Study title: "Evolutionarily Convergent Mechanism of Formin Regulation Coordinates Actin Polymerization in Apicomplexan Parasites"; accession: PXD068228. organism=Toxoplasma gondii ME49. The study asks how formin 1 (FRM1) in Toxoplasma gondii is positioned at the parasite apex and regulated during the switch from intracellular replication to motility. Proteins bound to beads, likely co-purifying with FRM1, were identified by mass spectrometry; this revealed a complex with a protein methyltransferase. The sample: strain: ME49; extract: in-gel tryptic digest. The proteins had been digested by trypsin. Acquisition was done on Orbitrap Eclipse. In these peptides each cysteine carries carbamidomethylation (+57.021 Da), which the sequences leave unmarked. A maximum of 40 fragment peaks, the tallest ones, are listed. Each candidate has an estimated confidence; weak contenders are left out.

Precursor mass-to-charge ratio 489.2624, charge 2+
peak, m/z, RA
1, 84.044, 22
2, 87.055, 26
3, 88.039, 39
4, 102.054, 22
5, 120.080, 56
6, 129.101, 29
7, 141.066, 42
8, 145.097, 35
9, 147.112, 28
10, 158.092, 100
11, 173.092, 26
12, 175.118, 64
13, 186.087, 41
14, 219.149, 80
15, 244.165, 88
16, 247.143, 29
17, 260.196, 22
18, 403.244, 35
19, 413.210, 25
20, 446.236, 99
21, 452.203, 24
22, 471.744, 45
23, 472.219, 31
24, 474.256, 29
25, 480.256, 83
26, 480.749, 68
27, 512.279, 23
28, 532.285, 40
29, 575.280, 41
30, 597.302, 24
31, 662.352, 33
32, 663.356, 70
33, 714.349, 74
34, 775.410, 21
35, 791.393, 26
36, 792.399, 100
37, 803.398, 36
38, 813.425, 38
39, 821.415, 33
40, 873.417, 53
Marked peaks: 84.044 immonium E-H2O; 102.054 immonium E; 120.080 immonium F; 158.092 y1-NH3; 175.118 y1; 219.149 a2; 247.143 b2; 403.244 b3; 446.236 y4; 480.256 prec-H2O++; 480.749 prec-NH3++; 532.285 b4; 575.280 y5; 714.349 y6-NH3; 775.410 a7; 803.398 b7; 813.425 y7-NH3
Likeliest peptide: FVREPSSR
Reliability: 99%
Modifications: none | Chemical formula: C42H68N14O13 | Theoretical neutral mass: 976.5090 Da | Precursor mass error: +1.2 ppm | Intensity explained: 50% | Bonds covered: 4 of 7 | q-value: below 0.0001 | Protein match: non-specific serine/threonine protein kinase (ROP24, S8F7P3) | Precursor neutral mass: 976.510 Da